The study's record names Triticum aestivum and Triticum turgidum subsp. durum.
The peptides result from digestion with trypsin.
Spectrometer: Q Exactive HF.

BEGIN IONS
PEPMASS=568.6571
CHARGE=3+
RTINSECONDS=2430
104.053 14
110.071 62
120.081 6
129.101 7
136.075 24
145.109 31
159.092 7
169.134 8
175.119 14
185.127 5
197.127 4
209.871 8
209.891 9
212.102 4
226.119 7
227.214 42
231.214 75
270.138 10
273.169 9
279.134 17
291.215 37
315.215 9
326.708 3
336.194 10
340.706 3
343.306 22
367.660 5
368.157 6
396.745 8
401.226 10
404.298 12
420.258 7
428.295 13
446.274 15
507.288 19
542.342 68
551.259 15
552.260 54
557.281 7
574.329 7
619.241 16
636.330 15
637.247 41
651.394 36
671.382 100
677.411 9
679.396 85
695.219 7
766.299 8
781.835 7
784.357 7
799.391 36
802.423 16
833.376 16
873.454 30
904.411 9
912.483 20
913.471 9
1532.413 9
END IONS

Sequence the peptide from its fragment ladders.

The precursor ion at m/z 568.6571 carries charge 3+, so its neutral mass is 1702.949 Da.

The y ladder begins at 19.018 (water plus a proton) and is read from the C-terminus:
y1 291.215: +272.197 = K(+144.10)
y2 420.258: +129.043 = E
y3 507.288: +87.030 = S
y4 636.330: +129.042 = E
y5 799.391: +163.061 = Y
y6 912.483: +113.092 = L/I
Gap from the last y ion to MH+: 791.47 = an unresolved gap

b series, N-terminal residue first, counted from a proton (1.007):
b2 315.215: +314.208 = a gap that may be A + V, or G + L/I, after taking off the terminal +144.10 (this step gives no order)
b3 428.295: +113.080 = L/I
b4 542.342: +114.047 = N
b5 679.396: +137.054 = H

Between the cleavages of b 679.396 and y 912.483, by the precursor mass: 113.09 = L/I

The steps fix {314.208}LNHLLYESEK(itraq4), where a mass stands for residues that they leave open. Leu and Ile weigh the same, so both are written L.

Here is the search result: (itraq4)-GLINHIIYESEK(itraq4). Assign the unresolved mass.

The gap of 314.208 is (itraq4)-GL, calculated 314.208.
Peptide mass: 1702.950 Da (calculated).

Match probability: 0.99
Annotation: 110.07 Imm-H, 136.08 Imm-Y, 145.11 cleaved tag, 291.22 y1, 315.22 b2, 396.75 b6++, 420.26 y2, 428.30 b3, 507.29 y3, 542.34 b4, 636.33 y4, 679.40 b5, 799.39 y5, 912.48 y6